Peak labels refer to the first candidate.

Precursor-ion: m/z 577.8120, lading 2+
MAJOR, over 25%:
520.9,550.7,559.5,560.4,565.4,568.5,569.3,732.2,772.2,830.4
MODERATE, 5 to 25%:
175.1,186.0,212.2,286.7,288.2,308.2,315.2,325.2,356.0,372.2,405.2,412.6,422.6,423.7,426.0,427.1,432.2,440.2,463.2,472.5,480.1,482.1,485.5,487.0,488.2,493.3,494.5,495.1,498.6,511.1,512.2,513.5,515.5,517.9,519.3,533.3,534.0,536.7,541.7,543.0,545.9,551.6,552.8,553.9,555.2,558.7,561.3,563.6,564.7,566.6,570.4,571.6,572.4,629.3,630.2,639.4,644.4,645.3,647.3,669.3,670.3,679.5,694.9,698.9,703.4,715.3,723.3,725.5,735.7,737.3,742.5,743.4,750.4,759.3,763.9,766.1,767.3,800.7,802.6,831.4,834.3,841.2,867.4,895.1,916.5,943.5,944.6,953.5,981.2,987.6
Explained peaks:
175.1	y1 +R
288.2	y2 +I
644.4	y5 +ENL
715.3	y6 +A
830.4	y7 +D
943.5	y8 +L
472.5	y8++
520.9	y9++ +P
212.2	b2 +NP
325.2	b3 +L
440.2	b4 +D
511.1	b5 +A
867.4	b8 +ENL
308.2	b3-NH3
493.3	b5-H2O
737.3	b7-NH3
568.5	parent-H2O++
645.3	y5 iso1
831.4	y7 iso1
Proposed peptide: NPLDAENLIR
ID confidence: near certain
Mods: none; Calculated monoisotopic mass: 1153.6091 Da; Matched intensity: 28%; Backbone bonds with an ion: 7 of 9; Organism: Ceratopteris richardii

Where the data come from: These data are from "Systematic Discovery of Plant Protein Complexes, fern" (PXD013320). Sampled organism(s): Ceratopteris richardii. Experimental condition: run type: fraction series; material: frond extract; extract: native extract, size exclusion chromatography. The protease used was trypsin. Instrument used: Orbitrap Fusion. MS2 resolution: low (0.5 m/z tolerance).